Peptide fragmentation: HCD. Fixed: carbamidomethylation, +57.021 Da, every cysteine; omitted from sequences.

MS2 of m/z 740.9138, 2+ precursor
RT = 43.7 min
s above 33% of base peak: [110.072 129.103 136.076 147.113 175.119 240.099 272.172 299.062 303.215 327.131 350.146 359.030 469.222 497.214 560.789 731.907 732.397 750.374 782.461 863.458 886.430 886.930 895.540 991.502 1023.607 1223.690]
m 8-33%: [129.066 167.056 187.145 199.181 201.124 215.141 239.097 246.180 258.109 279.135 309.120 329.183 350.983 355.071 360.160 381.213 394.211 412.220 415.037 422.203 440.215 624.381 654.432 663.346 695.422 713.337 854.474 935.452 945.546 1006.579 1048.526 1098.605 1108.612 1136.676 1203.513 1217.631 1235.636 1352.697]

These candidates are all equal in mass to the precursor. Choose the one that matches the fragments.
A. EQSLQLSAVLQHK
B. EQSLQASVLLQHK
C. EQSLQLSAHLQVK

Option C, EQSLQLSAHLQVK.

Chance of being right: 99%
Assigned peaks: imm. H (110.072) | y1-H2O (129.103) | y1 (147.113) | b2-H2O (240.099) | y2 (246.180) | b2 (258.109) | b3-H2O (327.131) | int(QSL) (329.183) | b4-H2O (440.215) | y5 (624.381) | y6 (695.422) | precursor-H2O^2 (731.907) | precursor-NH3^2 (732.397) | y7 (782.461) | y8 (895.540) | y9-NH3 (1006.579) | y9 (1023.607) | y10 (1136.676) | b11-H2O (1217.631) | y11 (1223.690) | b11 (1235.636)